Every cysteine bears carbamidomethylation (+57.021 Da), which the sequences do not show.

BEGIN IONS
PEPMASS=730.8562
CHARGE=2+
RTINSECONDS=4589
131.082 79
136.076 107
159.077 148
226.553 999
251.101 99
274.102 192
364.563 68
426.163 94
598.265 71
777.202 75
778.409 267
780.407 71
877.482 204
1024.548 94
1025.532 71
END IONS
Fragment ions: [(778.409, "y7"), (877.482, "y8"), (1024.548, "y9"), (159.077, "b2"), (274.102, "b3"), (131.082, "a2"), (426.163, "int(DYF)"), (136.076, "imm. Y")]
Peptide: SADYFVFENGLAK
Chance of being right: 90%
Alternative assignments: none
Formula: C68H97N15O21
Calculated mass: 1459.6983 Da
Mass error: -0.3 ppm
Intensity explained: 45%
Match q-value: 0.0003
Source protein: 2',3'-cyclic-nucleotide 2'-phosphodiesterase / 3'-nucleotidase (SAMN02745226_00951, A0A1M7SJK9)
Taxon: Fervidobacterium gondwanense

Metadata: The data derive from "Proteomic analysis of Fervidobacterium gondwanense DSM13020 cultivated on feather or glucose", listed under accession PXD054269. Origin (species): Fervidobacterium gondwanense DSM 13020. Sample conditions: strain: DSM 13020; genome: CP126501. The peptides come from proteins digested with trypsin. Instrument: Orbitrap Exploris 480.